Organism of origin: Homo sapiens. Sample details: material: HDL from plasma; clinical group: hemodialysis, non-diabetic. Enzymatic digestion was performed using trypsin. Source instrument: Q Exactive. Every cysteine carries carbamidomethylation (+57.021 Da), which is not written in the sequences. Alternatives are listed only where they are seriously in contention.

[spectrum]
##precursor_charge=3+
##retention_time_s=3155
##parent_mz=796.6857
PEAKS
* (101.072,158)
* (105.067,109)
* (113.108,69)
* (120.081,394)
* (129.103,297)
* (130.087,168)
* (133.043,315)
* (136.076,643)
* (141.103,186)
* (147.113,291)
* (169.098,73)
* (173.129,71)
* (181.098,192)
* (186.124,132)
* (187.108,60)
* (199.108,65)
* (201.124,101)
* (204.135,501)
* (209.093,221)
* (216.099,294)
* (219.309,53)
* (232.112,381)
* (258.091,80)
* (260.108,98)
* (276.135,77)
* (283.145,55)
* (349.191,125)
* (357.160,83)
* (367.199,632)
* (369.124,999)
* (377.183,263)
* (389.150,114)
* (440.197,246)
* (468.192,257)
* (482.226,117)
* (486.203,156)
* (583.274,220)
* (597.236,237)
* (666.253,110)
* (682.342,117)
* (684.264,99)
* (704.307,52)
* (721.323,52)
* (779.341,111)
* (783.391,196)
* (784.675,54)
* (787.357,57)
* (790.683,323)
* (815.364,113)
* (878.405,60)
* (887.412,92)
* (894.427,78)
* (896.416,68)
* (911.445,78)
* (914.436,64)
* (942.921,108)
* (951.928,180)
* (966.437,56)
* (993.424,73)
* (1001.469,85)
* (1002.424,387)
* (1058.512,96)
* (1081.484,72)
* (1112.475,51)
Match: no reliable match
Observed mass: 2387.035 Da